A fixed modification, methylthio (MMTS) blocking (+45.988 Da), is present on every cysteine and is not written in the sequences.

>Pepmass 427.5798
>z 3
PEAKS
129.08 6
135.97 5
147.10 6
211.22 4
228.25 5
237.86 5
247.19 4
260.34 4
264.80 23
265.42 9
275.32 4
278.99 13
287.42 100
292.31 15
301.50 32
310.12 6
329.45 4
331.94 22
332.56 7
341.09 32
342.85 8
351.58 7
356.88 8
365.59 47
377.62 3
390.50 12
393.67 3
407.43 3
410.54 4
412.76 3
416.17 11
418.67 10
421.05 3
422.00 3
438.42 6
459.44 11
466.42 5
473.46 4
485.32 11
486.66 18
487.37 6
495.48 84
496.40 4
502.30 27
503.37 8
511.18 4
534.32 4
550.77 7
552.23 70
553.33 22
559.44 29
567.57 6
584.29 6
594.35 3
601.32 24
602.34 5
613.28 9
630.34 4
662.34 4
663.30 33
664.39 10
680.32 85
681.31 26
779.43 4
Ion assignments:
147.10 y1 +K
552.23 y4 +EYL
680.32 y5 +Q
341.09 y5++
779.43 y6 +V
390.50 y6++
495.48 y8++ +PL
559.44 y9++ +K
502.30 b4
601.32 b5 +V
301.50 b5++
365.59 b6++ +Q
129.08 y1-H2O
662.34 y5-H2O
485.32 b4-NH3
292.31 b5-H2O++ or b2
503.37 b4 iso1
553.33 y4 iso1
602.34 b5 iso1
681.31 y5 iso1
Candidate peptides: {"YKPLVQEYLK": "secure, 99%"}
Mods: none | Elemental formula: C62H97N13O16 | Calculated mass: 1279.7176 Da | Precursor error: -0.0 ppm | Measured neutral mass: 1279.718 Da | Order taken from the database: P3-L4, E7-L9

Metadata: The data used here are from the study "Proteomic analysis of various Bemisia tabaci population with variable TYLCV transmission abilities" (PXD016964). The specimen is from Bemisia tabaci. Digestion was done with trypsin. Recorded on LTQ Orbitrap Velos. The fragment scans are low resolution (about ±0.5 m/z).